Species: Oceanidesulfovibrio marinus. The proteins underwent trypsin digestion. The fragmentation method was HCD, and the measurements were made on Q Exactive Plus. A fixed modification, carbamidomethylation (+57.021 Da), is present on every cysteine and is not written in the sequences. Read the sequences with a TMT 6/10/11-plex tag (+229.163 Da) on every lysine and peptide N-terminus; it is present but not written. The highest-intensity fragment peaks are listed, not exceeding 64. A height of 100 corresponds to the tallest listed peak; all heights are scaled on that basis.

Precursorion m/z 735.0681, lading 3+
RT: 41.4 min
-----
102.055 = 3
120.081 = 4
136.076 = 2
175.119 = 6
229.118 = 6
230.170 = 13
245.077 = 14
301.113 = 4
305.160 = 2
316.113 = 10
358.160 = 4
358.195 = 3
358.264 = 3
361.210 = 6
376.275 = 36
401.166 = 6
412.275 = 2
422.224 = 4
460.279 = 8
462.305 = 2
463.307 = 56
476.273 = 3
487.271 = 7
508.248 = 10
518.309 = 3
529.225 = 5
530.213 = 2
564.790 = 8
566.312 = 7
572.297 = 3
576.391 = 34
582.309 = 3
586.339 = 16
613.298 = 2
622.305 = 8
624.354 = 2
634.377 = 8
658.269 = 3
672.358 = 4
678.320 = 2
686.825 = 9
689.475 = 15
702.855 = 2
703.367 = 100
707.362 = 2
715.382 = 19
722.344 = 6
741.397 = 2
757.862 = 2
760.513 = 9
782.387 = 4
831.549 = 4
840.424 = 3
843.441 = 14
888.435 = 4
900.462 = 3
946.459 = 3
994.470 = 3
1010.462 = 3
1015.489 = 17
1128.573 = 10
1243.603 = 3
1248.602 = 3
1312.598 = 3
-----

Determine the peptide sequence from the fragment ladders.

The precursor appears at m/z 735.0681 with charge 3+; its neutral mass is 2202.182 Da.

The y ions, taken from the C-terminus, build up from water plus a proton (19.018):
y1 376.275: +357.257 = K(+229.16)
y2 463.307: +87.032 = S
y3 576.391: +113.084 = L/I
y4 689.475: +113.084 = L/I
y5 760.513: +71.038 = A
y6 831.549: +71.036 = A
The last y ion falls 1371.64 short of MH+, which corresponds to a gap, not read here

b series, N-terminal residue first, counted from a proton (1.007):
b? 487.271: +486.264 = perhaps A + W, or C(+57.02) + P, or E + Q, after taking off the terminal +229.16 (order unknown)
b? 586.339: +99.068 = V
b? 715.382: +129.043 = E
b? 843.441: +128.059 = Q
b? 900.462: +57.021 = G
b? 1015.489: +115.027 = D
b? 1128.573: +113.084 = L/I
b? 1243.603: +115.030 = D

b 1243.603 plus y 831.549 differs from the neutral mass plus two protons by 129.05 = E

These steps get as far as (486.264 Da)VEQGDLDEAALLSK, leaving the gaps open. Each L may be isoleucine.

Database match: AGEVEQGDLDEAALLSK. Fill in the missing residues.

The gap of 486.264 is (tmt)-AGE, calculated 486.264.
The peptide's calculated mass is 2202.179 Da.

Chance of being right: 0.99
Fragment assignments: 102.055 = imm E | 229.118 = int(EV) | 230.170 = tag ion | 245.077 = int(DE) | 301.113 = int(QGD) | 316.113 = int(DEA) | 358.160 = int(EVE) | 358.264 = y1-H2O | 376.275 = y1 | 401.166 = int(GDLD) | 463.307 = y2 | 487.271 = b3 | 576.391 = y3 | 586.339 = b4 | 689.475 = y4 | 715.382 = b5 | 760.513 = y5 | 831.549 = y6 | 843.441 = b6 | 900.462 = b7 | 1015.489 = b8 | 1128.573 = b9 | 1243.603 = b10